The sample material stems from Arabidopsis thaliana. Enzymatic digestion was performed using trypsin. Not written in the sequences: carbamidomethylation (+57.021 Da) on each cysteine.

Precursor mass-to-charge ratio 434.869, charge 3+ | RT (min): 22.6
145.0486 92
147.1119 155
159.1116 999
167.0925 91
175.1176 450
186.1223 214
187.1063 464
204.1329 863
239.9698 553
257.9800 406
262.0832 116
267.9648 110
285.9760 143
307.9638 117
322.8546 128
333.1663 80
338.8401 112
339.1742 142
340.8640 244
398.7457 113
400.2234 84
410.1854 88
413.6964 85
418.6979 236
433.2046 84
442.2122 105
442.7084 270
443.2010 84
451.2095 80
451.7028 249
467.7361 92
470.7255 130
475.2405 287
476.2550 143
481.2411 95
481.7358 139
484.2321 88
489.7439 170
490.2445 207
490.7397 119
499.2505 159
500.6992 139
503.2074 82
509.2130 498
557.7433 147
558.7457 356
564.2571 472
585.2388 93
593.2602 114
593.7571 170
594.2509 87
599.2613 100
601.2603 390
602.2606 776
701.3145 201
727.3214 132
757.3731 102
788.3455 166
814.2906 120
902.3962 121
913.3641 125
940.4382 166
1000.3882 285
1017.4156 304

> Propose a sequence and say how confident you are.
#1 VSVDNSHGSTDGK 99%

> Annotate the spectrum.
147.11: y1 | 204.13: y2 | 564.26: y6 | 701.31: y7 | 788.35: y8 | 902.40: y9 | 451.70: y9++ | 1017.42: y10 | 509.21: y10++ | 558.75: y11++ | 602.26: y12++ | 187.11: b2 | 186.12: y2-H2O | 1000.39: y10-NH3 | 500.70: y10-NH3++ | 593.26: y12-H2O++ | 159.11: a2

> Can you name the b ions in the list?
b2.